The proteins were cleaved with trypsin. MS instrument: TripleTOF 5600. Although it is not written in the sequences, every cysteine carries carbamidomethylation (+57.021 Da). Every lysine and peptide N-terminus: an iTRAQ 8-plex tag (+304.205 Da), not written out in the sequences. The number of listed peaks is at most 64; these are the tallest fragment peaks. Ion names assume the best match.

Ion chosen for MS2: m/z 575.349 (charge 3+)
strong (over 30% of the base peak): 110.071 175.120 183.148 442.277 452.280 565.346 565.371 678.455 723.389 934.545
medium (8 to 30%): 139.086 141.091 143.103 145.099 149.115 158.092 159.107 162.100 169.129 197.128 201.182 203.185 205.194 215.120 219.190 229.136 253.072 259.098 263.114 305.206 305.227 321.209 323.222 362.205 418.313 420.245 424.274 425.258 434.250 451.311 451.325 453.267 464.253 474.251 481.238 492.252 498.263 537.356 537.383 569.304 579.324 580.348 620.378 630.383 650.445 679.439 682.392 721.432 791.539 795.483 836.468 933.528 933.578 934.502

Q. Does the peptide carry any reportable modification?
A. No reportable modification.

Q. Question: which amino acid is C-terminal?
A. R (arginine).

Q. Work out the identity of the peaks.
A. 175.120 = y1+ +R; 442.277 = y4+ +PVA; 723.389 = y7+ +GSH; 362.205 = y7++; 836.468 = y8+ +L; 933.528 = y9+ +P; 580.348 = y11++ +II; 452.280 = b1+ +F; 565.371 = b2+ +L; 678.455 = b3+ +I; 791.539 = b4+ +I; 158.092 = y1-NH3+; 425.258 = y4-NH3+; 650.445 = a3+; 110.071 = immonium H

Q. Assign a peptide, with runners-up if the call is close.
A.
- FLIIPLGSHPVAR	0.99